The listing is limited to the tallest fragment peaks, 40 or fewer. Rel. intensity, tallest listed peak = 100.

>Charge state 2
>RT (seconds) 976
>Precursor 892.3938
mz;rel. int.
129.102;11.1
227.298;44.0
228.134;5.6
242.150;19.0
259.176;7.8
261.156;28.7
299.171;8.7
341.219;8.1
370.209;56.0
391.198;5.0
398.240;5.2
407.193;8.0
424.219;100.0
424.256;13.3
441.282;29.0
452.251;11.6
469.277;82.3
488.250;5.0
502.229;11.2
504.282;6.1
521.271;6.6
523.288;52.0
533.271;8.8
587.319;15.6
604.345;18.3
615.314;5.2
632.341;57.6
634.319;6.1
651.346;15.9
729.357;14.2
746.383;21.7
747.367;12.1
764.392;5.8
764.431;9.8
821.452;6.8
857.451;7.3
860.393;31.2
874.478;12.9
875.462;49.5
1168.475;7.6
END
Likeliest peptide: RPDEVPDDDEPAGPM[+15.9949]K 0.60
Precursor neutral mass: 1782.773 Da
Labelled peaks: 129.102 (y1-H2O), 391.198 (y3), 502.229 (y5-NH3), 860.393 (y8), 1168.475 (b10)

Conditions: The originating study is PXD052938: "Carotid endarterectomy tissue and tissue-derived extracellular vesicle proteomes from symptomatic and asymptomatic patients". organism=Homo sapiens. Proteolytic enzyme: trypsin. Run on Orbitrap Exploris 480, fragmented with HCD.